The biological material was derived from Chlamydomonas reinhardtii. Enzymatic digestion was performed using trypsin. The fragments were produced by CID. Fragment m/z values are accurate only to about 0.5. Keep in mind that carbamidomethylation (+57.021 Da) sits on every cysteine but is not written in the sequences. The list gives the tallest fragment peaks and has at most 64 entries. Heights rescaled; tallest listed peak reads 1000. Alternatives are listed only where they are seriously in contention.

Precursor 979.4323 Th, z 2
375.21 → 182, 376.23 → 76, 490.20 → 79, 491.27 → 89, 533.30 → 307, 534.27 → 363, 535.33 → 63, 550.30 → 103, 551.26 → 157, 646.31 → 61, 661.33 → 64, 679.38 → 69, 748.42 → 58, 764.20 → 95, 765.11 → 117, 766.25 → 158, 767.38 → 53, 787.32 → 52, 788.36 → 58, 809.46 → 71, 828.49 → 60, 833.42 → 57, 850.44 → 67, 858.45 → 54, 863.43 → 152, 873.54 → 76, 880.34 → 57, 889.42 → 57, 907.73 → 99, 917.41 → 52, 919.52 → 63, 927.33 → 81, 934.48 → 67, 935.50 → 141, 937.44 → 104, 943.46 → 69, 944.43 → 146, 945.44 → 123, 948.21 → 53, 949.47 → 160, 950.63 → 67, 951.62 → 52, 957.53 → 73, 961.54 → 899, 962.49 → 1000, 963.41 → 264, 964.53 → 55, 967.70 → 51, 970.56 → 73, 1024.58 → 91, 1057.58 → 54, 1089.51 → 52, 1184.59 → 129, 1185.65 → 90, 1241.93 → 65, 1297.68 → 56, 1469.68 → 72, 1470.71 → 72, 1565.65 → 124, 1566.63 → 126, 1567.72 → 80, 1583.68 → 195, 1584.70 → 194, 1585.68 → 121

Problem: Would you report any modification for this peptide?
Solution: No, none.

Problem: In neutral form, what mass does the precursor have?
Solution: 1956.850 Da, i.e. (m/z − 1.00728) × 2.

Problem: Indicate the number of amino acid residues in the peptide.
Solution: The peptide is 17 residues long.

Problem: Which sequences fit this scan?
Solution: NCVDGDLCSQYASIPMK (prob. 0.90)

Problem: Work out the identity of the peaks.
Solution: 375.21 -> y3 | 646.31 -> y6 | 661.33 -> b6 | 809.46 -> y7 | 833.42 -> y15-H2O^2 | 917.41 -> b8-NH3 | 919.52 -> y8-H2O | 934.48 -> b8 | 937.44 -> y8 | 970.56 -> parent-H2O^2 | 1024.58 -> y9 | 1184.59 -> y10 | 1185.65 -> y10+i | 1297.68 -> y11 | 1469.68 -> y13 | 1565.65 -> b14-H2O | 1583.68 -> b14 | 1584.70 -> y14 | 1585.68 -> y14+i

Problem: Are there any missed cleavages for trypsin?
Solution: Missed sites: 0.

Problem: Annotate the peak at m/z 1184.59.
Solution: m/z 1184.59, ion y10, the last 10 residues (CSQYASIPMK), charge 1+.